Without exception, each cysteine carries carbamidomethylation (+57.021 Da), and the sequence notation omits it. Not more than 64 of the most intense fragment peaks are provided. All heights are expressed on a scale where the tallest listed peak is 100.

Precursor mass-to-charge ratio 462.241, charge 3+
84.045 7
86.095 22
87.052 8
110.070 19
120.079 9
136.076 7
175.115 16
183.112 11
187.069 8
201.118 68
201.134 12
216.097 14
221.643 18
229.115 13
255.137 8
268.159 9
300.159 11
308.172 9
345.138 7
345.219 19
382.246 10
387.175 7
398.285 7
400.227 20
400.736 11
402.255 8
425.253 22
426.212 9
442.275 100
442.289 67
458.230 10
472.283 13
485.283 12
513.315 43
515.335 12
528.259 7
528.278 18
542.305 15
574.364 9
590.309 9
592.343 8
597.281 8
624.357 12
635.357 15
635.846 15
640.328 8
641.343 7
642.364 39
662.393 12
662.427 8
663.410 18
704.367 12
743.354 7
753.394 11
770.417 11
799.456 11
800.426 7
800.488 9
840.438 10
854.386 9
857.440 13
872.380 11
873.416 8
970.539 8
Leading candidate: DLGELSQEAPGLR, 99%
Modified residues: none | Chemical formula: C58H97N17O22 | Cleavages seen: 8 of 12 | Source protein: Pleckstrin homology domain-containing family O member 2 (PLEKHO2, Q8TD55) | Protein positions: 463-475 | Species: Homo sapiens
Peak identities: 442.275 -> y4; 513.315 -> y5; 642.364 -> y6; 425.253 -> y4-17; 86.095 -> imm. L/I; 345.219 -> y3; 221.643 -> y4^2; 229.115 -> b2; 857.440 -> y8; 624.357 -> y6-18; 753.394 -> y7-17; 770.417 -> y7; 840.438 -> y8-17; 854.386 -> b8-18; 597.281 -> b6-18; 970.539 -> y9; 528.259 -> b5; 84.045 -> imm. E-18; 345.138 -> internal SQE; 743.354 -> b7

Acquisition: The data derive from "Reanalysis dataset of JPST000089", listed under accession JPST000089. Species: Homo sapiens. Sample details: strain: TIG-120; material: dermal fibroblast cells. The peptides come from proteins digested with trypsin. For these measurements the instrument was TripleTOF 5600.